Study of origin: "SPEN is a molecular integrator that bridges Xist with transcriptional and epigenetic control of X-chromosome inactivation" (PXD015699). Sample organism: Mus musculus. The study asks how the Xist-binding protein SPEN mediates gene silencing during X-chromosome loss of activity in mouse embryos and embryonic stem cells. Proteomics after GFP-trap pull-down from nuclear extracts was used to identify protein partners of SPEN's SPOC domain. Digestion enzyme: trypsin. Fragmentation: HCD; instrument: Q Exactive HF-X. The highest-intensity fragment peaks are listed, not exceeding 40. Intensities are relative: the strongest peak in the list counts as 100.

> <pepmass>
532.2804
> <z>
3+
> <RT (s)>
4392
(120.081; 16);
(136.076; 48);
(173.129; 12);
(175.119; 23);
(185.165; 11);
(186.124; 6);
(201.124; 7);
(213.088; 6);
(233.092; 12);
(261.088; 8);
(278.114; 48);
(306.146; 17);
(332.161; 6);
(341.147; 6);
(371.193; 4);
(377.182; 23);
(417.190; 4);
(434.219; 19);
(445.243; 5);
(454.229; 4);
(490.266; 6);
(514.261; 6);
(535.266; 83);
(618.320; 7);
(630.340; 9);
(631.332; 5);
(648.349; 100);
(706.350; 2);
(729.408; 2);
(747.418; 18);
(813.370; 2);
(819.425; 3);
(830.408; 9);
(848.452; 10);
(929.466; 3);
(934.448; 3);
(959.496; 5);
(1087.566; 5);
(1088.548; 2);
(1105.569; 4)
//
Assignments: {"y1": 175.119, "y3": 434.219, "y4": 535.266, "y5": 648.349, "y6": 747.418, "y10": 1105.569, "b2": 278.114, "b3": 377.182, "b4": 490.266, "b6": 618.320, "y3-NH3": 417.190, "y5-H2O": 630.340, "y6-H2O": 729.408, "y8-H2O": 959.496, "y10-H2O": 1087.566, "y10-NH3": 1088.548, "b2-NH3": 261.088, "b8-H2O": 830.408, "b9-H2O": 929.466, "TV-CO internal": 173.129, "TV internal": 201.124, "LGAE internal": 371.193, "immonium Y": 136.076}
Match: YNVLGAETVLTQMR
Match confidence: 0.99
Next best: nothing close
Mods: none | Molecular formula: C69H115N19O22S | Theoretical neutral mass: 1593.8185 Da | Backbone bonds with an ion: 9 of 13 | Protein match: Heterogeneous nuclear ribonucleoprotein U-like protein 2 (Hnrnpul2, Q00PI9) | Residues: 479-492 | Order not shown by the fragments: Y1-N2, G5-A6, E7-T8, Q12-M13